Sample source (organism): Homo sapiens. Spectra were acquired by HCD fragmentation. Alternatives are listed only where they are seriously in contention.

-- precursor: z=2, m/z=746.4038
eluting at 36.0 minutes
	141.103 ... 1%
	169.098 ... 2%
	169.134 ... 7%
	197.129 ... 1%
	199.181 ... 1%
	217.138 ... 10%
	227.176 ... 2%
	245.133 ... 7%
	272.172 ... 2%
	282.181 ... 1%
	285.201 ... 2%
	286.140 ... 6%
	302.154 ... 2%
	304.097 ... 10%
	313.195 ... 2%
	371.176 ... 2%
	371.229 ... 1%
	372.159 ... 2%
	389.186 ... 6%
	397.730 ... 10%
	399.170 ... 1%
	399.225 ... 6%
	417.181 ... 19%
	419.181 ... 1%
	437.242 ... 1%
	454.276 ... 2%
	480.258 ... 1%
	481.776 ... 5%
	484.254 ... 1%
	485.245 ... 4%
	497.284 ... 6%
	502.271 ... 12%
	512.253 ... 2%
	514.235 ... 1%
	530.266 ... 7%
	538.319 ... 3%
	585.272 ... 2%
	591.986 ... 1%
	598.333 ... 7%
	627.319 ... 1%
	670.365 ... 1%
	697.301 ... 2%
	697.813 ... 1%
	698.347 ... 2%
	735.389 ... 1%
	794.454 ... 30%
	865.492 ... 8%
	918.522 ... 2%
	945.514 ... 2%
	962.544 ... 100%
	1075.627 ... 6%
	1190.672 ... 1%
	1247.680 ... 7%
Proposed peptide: LMGDLPAPVTPQPR (very strong)
Modifications: none; Elemental formula: C66H110N18O19S; Calculated monoisotopic mass: 1490.7915 Da; Organism: Homo sapiens; Neutral mass: 1490.793 Da; Order taken from the database: L1-M2, P8-V9, P11-Q12, P13-R14
Interpreted peaks: 141.10 [internal-PA-CO], 169.10 [internal-PA], 169.13 [internal-PV-CO], 197.13 [internal-PV], 217.14 [a2], 245.13 [b2], 272.17 [y2], 282.18 [internal-LPA], 286.14 [internal-GDL], 302.15 [b3], 304.10 [internal-MGD], 389.19 [a4], 397.73 [y7++], 399.17 [b4-H2O], 417.18 [b4], 480.26 [y4-NH3], 481.78 [y9++], 497.28 [y4], 502.27 [a5], 512.25 [b5-H2O], 530.27 [b5], 538.32 [y10++], 598.33 [y5], 627.32 [b6], 794.45 [y7], 865.49 [y8], 945.51 [y9-NH3], 962.54 [y9], 1075.63 [y10], 1247.68 [y12]